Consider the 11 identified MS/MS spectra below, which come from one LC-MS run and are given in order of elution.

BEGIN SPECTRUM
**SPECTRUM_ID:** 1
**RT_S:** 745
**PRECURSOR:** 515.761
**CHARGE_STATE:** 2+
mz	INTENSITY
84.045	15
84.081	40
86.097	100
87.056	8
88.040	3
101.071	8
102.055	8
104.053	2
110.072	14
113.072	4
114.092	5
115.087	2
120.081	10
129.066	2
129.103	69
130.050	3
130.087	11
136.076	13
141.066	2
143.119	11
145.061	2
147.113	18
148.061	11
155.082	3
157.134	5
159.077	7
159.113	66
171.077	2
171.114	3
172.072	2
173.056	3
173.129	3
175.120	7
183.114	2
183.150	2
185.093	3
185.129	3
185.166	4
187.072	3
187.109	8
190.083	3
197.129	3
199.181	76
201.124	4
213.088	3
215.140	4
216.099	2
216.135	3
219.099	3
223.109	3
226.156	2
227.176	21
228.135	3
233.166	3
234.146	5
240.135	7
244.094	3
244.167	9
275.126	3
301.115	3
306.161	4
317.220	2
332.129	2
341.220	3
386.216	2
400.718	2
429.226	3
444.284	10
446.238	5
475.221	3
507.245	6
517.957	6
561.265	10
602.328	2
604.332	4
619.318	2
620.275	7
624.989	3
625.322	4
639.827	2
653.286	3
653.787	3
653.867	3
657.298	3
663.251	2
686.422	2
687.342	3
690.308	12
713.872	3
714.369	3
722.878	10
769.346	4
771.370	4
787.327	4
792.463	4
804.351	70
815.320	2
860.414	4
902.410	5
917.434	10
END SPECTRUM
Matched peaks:
m/z 84.045: E-H2O immonium
m/z 86.097: L/I immonium
m/z 87.056: N immonium
m/z 88.040: D immonium
m/z 102.055: E immonium
m/z 130.050: y1-H2O
m/z 148.061: y1
m/z 199.181: a2
m/z 219.099: y2
m/z 227.176: b2
m/z 341.220: b3
m/z 446.238: y4
m/z 561.265: y5
m/z 690.308: y6
m/z 787.327: y7-NH3
m/z 804.351: y7
m/z 917.434: y8
Leading candidate: LLNEDRAAE - 99%
Calculated monoisotopic mass: 1029.5091 Da
Explained intensity: 41%

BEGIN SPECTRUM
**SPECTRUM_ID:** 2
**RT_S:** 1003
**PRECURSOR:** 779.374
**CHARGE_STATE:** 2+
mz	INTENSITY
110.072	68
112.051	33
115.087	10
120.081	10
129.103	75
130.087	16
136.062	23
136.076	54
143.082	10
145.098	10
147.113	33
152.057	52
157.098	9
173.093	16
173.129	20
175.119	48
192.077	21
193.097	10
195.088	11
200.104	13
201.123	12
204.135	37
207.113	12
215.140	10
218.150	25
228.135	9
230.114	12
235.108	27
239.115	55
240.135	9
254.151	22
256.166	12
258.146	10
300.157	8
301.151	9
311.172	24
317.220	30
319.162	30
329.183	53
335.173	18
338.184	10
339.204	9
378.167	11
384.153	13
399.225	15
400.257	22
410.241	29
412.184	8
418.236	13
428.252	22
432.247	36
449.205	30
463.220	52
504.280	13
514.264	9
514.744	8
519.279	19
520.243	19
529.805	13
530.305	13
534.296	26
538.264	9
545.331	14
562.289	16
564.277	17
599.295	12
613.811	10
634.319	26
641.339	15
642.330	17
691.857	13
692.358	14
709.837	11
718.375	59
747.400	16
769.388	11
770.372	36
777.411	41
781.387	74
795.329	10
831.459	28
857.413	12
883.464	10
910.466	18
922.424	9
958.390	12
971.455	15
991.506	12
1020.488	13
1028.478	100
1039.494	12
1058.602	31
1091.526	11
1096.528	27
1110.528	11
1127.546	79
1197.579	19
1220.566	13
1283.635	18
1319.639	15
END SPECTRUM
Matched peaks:
m/z 110.072: H immonium
m/z 129.103: y1-H2O
m/z 130.087: y1-NH3
m/z 147.113: y1
m/z 204.135: y2
m/z 239.115: b2
m/z 301.151: y3-H2O
m/z 319.162: y3
m/z 338.184: b3
m/z 519.279: y5
m/z 520.243: b10²⁺
m/z 538.264: b5
m/z 770.372: p-H2O²⁺
m/z 1020.488: y10
m/z 1091.526: y11
m/z 1220.566: y12
m/z 1319.639: y13
Leading candidate: HTVEAGEDSITVDGK - 99%
Calculated monoisotopic mass: 1556.7318 Da
Explained intensity: 21%
Further peaks fit a co-eluting peptide: ATVGVVGNSEHSLER, charge 2, m/z 777.90; its peaks: b2 173.093, y1 175.119, b4 329.183, b5 428.252, y4 504.280, y5 641.339, y7 857.413, y8 971.455, y9 1028.478, y10 1127.546, y12 1283.635

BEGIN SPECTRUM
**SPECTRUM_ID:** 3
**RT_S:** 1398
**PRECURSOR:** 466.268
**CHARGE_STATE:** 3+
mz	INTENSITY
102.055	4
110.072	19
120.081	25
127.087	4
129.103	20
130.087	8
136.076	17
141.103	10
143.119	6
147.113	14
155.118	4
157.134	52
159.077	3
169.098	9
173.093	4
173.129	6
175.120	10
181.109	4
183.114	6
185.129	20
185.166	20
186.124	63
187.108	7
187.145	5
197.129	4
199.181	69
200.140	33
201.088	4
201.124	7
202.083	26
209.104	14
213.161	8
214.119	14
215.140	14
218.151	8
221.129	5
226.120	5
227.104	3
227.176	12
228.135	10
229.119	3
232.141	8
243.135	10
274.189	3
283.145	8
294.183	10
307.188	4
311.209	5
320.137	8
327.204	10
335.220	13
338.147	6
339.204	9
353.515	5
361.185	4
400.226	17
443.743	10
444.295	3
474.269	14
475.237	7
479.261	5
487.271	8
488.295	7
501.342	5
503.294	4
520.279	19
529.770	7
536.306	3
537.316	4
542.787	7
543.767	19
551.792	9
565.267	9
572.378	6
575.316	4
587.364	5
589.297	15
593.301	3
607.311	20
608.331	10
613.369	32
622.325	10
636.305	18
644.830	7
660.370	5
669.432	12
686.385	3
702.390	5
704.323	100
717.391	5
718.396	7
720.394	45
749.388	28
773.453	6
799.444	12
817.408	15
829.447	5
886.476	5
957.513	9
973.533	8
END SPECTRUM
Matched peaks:
m/z 175.120: y1
m/z 200.140: a2
m/z 228.135: b2
m/z 294.183: y6²⁺
m/z 327.204: b3
m/z 400.226: y8²⁺
m/z 443.743: y9²⁺
m/z 479.261: y10²⁺
m/z 488.295: y5
m/z 587.364: y6
m/z 702.390: y7
m/z 799.444: y8
m/z 886.476: y9
m/z 957.513: y10
Leading candidate: NLVIASPDVGGAKR - 90%
Calculated monoisotopic mass: 1395.7834 Da
Explained intensity: 12%

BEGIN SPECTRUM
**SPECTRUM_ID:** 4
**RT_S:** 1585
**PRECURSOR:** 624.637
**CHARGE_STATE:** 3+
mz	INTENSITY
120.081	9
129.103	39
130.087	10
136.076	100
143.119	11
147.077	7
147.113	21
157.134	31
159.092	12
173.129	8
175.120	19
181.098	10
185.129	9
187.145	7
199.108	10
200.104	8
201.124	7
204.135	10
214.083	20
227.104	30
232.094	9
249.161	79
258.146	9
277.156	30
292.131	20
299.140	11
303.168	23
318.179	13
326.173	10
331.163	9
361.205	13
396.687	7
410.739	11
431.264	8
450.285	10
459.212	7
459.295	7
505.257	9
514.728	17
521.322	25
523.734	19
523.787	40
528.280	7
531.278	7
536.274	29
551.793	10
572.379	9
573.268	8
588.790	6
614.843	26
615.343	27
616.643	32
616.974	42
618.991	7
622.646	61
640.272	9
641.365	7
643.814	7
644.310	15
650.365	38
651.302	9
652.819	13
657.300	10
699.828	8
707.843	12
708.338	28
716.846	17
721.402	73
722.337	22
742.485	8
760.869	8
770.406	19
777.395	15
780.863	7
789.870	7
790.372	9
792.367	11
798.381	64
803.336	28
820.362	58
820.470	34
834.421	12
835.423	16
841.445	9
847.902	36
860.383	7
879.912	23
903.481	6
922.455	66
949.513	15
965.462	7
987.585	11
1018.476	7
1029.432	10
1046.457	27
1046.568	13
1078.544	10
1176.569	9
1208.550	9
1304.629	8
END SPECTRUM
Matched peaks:
m/z 129.103: y1-H2O
m/z 130.087: y1-NH3
m/z 136.076: Y immonium
m/z 147.113: y1
m/z 204.135: y2
m/z 249.161: a2
m/z 277.156: b2
m/z 318.179: y3
m/z 431.264: y4
m/z 531.278: y9²⁺
m/z 588.790: y10²⁺
m/z 643.814: y11-H2O²⁺
m/z 644.310: y11-NH3²⁺
m/z 652.819: y11²⁺
m/z 707.843: y12-H2O²⁺
m/z 708.338: y12-NH3²⁺
m/z 716.846: y12²⁺
m/z 789.870: y13-NH3²⁺
m/z 790.372: y13-NH3²⁺ isotope
m/z 798.381: y13²⁺
m/z 879.912: y14²⁺
m/z 1176.569: y10
m/z 1304.629: y11
Leading candidate: IYYQQDC[+57.0215]DLNKLNGK - 99%
Calculated monoisotopic mass: 1870.8883 Da
Explained intensity: 29%

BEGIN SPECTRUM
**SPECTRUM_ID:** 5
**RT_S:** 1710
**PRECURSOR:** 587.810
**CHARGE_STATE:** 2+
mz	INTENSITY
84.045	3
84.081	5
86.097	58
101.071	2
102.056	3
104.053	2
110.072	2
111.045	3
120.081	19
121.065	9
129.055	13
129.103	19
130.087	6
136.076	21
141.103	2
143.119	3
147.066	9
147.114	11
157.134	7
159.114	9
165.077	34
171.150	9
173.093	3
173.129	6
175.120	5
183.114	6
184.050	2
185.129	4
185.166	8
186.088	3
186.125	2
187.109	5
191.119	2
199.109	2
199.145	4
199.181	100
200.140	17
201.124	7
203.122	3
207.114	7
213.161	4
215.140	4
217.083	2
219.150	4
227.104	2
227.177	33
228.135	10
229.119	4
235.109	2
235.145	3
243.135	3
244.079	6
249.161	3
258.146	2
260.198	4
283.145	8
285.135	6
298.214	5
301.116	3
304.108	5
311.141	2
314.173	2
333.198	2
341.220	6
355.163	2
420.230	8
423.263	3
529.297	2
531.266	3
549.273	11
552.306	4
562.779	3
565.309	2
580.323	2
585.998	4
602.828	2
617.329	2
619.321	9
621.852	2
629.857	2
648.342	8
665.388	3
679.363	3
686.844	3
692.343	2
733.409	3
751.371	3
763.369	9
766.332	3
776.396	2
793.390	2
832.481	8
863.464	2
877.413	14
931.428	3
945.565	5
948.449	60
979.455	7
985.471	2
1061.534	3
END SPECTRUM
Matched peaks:
m/z 84.045: E-H2O immonium
m/z 84.081: K-NH3 immonium
m/z 86.097: L/I immonium
m/z 102.056: E immonium
m/z 129.103: y1-H2O
m/z 130.087: y1-NH3
m/z 147.114: y1
m/z 157.134: int(IA-CO)
m/z 185.129: int(IA)
m/z 186.088: int(AN)
m/z 199.181: a2
m/z 201.124: int(VE-CO)
m/z 227.177: b2
m/z 229.119: int(VE)
m/z 260.198: y2
m/z 298.214: b3
m/z 301.116: int(AND)
m/z 420.230: y3
m/z 531.266: y9²⁺
m/z 549.273: y4
m/z 648.342: y5
m/z 763.369: y6
m/z 877.413: y7
m/z 931.428: y8-NH3
m/z 948.449: y8
m/z 1061.534: y9
Leading candidate: LIANDVEC[+57.0215]IK - 99%
Calculated monoisotopic mass: 1173.6064 Da
Explained intensity: 51%

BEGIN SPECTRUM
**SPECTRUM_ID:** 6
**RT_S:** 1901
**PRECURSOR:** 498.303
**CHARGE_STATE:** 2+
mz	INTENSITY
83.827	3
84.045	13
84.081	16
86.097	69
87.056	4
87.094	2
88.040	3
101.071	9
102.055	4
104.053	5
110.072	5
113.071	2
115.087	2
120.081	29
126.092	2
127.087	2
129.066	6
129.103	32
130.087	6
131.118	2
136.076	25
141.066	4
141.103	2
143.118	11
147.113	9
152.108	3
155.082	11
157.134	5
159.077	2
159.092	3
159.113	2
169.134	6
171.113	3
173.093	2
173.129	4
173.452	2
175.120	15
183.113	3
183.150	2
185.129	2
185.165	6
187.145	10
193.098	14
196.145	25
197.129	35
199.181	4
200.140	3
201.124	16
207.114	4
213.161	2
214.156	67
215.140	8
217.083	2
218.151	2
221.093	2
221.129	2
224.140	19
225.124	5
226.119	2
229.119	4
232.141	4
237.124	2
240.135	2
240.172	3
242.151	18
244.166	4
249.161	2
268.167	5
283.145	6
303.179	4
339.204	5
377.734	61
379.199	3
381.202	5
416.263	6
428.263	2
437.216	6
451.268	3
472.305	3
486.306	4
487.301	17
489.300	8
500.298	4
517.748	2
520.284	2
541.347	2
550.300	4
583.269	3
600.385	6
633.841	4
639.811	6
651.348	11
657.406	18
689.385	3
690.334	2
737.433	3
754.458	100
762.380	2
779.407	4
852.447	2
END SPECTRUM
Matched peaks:
m/z 84.045: Q-NH3 immonium
m/z 86.097: L/I immonium
m/z 101.071: a1
m/z 127.087: int(PG-CO)
m/z 143.118: int(GL-CO)
m/z 155.082: int(PG)
m/z 157.134: int(LA-CO)
m/z 171.113: int(GL)
m/z 175.120: y1
m/z 185.129: int(LA)
m/z 214.156: a2
m/z 224.140: b2-H2O
m/z 225.124: b2-NH3
m/z 242.151: b2
m/z 268.167: int(LPG)
m/z 303.179: y2
m/z 339.204: b3
m/z 377.734: y7²⁺
m/z 379.199: b4-NH3
m/z 416.263: y3
m/z 487.301: y4
m/z 489.300: p-H2O²⁺
m/z 600.385: y5
m/z 657.406: y6
m/z 737.433: y7-NH3
m/z 754.458: y7
Leading candidate: QLPGLAIQR - 99%
Calculated monoisotopic mass: 994.5924 Da
Explained intensity: 53%

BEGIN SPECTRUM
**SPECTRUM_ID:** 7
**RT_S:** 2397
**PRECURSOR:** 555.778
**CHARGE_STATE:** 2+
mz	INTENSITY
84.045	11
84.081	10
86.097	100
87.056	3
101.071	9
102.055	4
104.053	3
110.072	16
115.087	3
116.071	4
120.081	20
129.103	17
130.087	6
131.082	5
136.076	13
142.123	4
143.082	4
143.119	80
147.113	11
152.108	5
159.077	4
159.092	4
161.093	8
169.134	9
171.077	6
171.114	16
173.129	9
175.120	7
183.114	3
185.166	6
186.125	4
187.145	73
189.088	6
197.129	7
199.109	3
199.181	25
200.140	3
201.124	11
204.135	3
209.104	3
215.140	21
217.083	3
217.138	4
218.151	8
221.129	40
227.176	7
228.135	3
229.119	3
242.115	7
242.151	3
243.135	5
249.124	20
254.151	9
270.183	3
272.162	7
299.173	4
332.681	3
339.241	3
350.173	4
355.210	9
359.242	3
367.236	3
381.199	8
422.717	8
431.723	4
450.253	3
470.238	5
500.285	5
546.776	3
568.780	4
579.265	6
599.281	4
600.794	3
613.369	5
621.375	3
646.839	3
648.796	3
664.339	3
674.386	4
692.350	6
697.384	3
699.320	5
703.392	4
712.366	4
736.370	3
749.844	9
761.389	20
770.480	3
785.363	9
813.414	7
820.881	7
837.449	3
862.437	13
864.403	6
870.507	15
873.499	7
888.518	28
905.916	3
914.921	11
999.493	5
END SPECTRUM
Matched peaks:
m/z 84.081: K-NH3 immonium
m/z 86.097: L/I immonium
m/z 104.053: M immonium
m/z 120.081: F immonium
m/z 129.103: y1-H2O
m/z 130.087: y1-NH3
m/z 147.113: y1
m/z 200.140: y2-H2O
m/z 201.124: y2-NH3
m/z 218.151: y2
m/z 221.129: a2
m/z 249.124: b2
m/z 350.173: b3
m/z 381.199: y7²⁺
m/z 422.717: y8-H2O²⁺
m/z 431.723: y8²⁺
m/z 546.776: p-H2O²⁺
m/z 664.339: y6
m/z 761.389: y7
m/z 862.437: y8
Leading candidate: TFTPSDLMAK - 99%
Calculated monoisotopic mass: 1109.5427 Da
Explained intensity: 33%

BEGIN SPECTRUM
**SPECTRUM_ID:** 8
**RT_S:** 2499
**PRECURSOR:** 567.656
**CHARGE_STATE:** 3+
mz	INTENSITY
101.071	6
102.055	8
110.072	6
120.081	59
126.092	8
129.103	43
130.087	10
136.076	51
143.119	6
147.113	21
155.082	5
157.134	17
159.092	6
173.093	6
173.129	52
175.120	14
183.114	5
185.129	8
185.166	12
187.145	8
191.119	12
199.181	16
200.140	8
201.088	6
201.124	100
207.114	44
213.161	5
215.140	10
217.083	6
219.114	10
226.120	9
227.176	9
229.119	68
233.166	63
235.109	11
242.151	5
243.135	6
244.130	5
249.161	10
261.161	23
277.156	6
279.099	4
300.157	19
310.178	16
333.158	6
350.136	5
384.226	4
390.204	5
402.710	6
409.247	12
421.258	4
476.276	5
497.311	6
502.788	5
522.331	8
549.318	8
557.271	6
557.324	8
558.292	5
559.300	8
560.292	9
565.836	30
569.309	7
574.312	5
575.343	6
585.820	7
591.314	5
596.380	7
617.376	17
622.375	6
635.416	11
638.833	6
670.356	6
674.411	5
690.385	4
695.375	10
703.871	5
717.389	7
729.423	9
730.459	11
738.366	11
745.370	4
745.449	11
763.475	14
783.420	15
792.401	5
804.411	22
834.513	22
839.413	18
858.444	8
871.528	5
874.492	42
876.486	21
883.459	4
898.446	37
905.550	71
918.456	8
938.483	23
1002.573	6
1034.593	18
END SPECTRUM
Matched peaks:
m/z 102.055: E immonium
m/z 175.120: y1
m/z 226.120: b2-H2O
m/z 244.130: b2
m/z 277.156: b5-H2O²⁺
m/z 557.324: y10-NH3²⁺
m/z 565.836: y10²⁺
m/z 617.376: y5
m/z 622.375: y11²⁺
m/z 729.423: y13²⁺
m/z 730.459: y6
Leading candidate: DKDVIEGTIISLNKR - 90%
Calculated monoisotopic mass: 1699.9468 Da
Explained intensity: 8%
Further peaks fit a co-eluting peptide: AYDSFQFVR, charge 2, m/z 566.77; its peaks: b2 235.109, b3 350.136, y3 421.258, y4 549.318, y6 783.420, y7 898.446

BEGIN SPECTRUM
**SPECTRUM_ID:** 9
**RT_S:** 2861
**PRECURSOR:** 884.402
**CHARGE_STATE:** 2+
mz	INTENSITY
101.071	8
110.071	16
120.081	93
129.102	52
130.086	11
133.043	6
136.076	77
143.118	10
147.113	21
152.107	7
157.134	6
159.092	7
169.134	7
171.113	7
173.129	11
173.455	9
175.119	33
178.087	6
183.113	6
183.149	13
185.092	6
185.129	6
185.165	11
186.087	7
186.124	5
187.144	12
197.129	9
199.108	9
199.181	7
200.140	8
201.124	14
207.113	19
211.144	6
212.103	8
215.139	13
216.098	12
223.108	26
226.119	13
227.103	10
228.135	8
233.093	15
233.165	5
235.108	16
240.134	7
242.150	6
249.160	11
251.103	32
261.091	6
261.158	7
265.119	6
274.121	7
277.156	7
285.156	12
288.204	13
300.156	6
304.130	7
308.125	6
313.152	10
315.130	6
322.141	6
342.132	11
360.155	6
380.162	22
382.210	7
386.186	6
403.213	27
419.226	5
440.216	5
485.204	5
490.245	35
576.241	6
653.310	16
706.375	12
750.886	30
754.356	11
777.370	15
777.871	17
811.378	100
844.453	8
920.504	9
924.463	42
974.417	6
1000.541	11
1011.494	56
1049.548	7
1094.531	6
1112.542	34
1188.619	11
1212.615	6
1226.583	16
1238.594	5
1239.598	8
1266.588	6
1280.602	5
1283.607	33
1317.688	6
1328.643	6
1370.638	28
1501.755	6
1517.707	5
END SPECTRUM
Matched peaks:
m/z 120.081: F immonium
m/z 136.076: Y immonium
m/z 143.118: int(IG-CO)
m/z 171.113: int(IG)
m/z 173.129: int(SI-CO)
m/z 175.119: y1
m/z 183.113: int(SI-H2O)
m/z 185.092: int(SP)
m/z 201.124: int(SI)
m/z 207.113: int(SF-CO)
m/z 216.098: int(NT)
m/z 223.108: a2
m/z 233.093: b2-H2O
m/z 235.108: int(SF)
m/z 251.103: b2
m/z 265.119: int(TY)
m/z 304.130: int(SFS-H2O)
m/z 322.141: int(SFS)
m/z 360.155: int(SGNT)
m/z 380.162: b3-H2O
m/z 386.186: y3-NH3
m/z 403.213: y3
m/z 485.204: b4
m/z 490.245: y4
m/z 653.310: y5
m/z 754.356: y6
m/z 811.378: y7
m/z 924.463: y8
m/z 1011.494: y9
m/z 1094.531: y10-H2O
m/z 1112.542: y10
m/z 1226.583: y11
m/z 1266.588: y12-NH3
m/z 1283.607: y12
m/z 1370.638: y13
m/z 1517.707: y14
Leading candidate: YSFSGNTSIGTYSPMR - 99%
Calculated monoisotopic mass: 1766.7934 Da
Explained intensity: 58%
Further peaks fit a co-eluting peptide: ITPEDYETISSLSANK, charge 2, m/z 884.43; its peaks: y1 147.113, b2 215.139, y2 261.158, y4 419.226, y7 706.375, y9 920.504, y10 1049.548, y11 1212.615

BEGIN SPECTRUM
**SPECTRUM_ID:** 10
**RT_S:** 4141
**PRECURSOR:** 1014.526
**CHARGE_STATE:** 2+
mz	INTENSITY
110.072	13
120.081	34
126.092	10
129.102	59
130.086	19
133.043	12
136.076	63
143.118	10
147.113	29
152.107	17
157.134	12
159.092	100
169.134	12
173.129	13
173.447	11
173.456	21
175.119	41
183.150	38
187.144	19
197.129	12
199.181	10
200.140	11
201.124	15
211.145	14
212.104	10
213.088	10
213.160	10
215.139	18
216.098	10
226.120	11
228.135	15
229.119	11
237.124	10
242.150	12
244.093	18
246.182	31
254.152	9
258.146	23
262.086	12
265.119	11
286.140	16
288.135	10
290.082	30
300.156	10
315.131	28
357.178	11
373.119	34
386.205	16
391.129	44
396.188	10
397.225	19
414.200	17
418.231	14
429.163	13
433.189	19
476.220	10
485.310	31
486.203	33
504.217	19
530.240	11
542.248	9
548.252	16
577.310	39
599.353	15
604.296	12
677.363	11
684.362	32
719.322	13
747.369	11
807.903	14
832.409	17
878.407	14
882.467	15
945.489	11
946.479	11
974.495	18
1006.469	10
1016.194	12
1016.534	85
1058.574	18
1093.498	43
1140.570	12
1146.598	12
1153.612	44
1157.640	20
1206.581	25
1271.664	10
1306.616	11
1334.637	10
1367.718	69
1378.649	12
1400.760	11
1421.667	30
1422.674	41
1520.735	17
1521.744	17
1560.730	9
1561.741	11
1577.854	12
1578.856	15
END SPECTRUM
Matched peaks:
m/z 129.102: y1-H2O
m/z 130.086: y1-NH3
m/z 136.076: Y immonium
m/z 147.113: y1
m/z 159.092: W immonium
m/z 237.124: a2
m/z 265.119: b2
m/z 397.225: int(WPI)
m/z 429.163: int(PSDE)
m/z 433.189: b3-H2O
m/z 485.310: y4
m/z 530.240: b4-H2O
m/z 542.248: int(PSDEI)
m/z 548.252: b4
m/z 599.353: y5
m/z 684.362: y12²⁺
m/z 882.467: y15²⁺
m/z 1367.718: y12
m/z 1577.854: y14
m/z 1578.856: y14 isotope
Leading candidate: YTWPIPSDEIQVNPQLK - 90%
Calculated monoisotopic mass: 2027.0364 Da
Explained intensity: 28%

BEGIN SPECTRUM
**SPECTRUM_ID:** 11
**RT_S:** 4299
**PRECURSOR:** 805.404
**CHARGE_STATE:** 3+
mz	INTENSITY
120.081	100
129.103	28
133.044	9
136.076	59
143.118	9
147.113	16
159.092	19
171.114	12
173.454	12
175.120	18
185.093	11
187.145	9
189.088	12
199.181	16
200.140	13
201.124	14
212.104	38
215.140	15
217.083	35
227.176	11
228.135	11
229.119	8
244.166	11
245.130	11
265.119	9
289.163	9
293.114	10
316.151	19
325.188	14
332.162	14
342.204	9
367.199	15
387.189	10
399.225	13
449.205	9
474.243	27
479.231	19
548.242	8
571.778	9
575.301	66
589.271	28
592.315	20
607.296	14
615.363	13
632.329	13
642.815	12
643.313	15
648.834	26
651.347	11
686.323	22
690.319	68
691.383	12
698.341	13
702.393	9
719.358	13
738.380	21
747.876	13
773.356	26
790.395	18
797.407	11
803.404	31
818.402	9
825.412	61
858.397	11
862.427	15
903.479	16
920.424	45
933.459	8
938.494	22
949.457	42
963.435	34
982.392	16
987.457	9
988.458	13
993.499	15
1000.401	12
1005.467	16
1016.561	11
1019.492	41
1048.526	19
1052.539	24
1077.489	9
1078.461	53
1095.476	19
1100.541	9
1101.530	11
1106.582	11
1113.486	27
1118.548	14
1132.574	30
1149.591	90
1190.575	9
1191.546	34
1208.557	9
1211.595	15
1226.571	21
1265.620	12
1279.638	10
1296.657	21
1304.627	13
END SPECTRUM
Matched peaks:
m/z 120.081: F immonium
m/z 129.103: y1-H2O
m/z 136.076: Y immonium
m/z 147.113: y1
m/z 189.088: a2
m/z 217.083: b2
m/z 228.135: int(VAG)
m/z 316.151: b3
m/z 325.188: int(PNL)
m/z 367.199: y3
m/z 387.189: b4
m/z 575.301: y11²⁺
m/z 648.834: y12²⁺
m/z 651.347: y6
m/z 738.380: y7
m/z 825.412: y8
m/z 858.397: b9
m/z 938.494: y9
m/z 987.457: b10-H2O
m/z 1005.467: b10
m/z 1052.539: y10
m/z 1100.541: b11-H2O
m/z 1101.530: b11-NH3
m/z 1118.548: b11
m/z 1132.574: y11-NH3
m/z 1149.591: y11
m/z 1265.620: b12
m/z 1279.638: y12-NH3
m/z 1296.657: y12
Leading candidate: SEVAGQANTFIFPNLSSGNIGYK - 99%
Calculated monoisotopic mass: 2413.1914 Da
Explained intensity: 39%

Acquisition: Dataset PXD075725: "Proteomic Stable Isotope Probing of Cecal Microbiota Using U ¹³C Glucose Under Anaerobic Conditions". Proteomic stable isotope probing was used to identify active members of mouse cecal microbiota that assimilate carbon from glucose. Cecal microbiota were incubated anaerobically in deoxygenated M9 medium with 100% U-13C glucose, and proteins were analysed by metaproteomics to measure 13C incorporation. Sample conditions: organism: mouse cecal microbiota; treatment: 100% U-13C glucose labelling; medium: deoxygenated M9 medium with 0.3 g/L sodium thioglycolate; setting: anaerobic incubation. The protease here was trypsin. The fragmentation method was HCD, and the measurements were made on Orbitrap Fusion Lumos.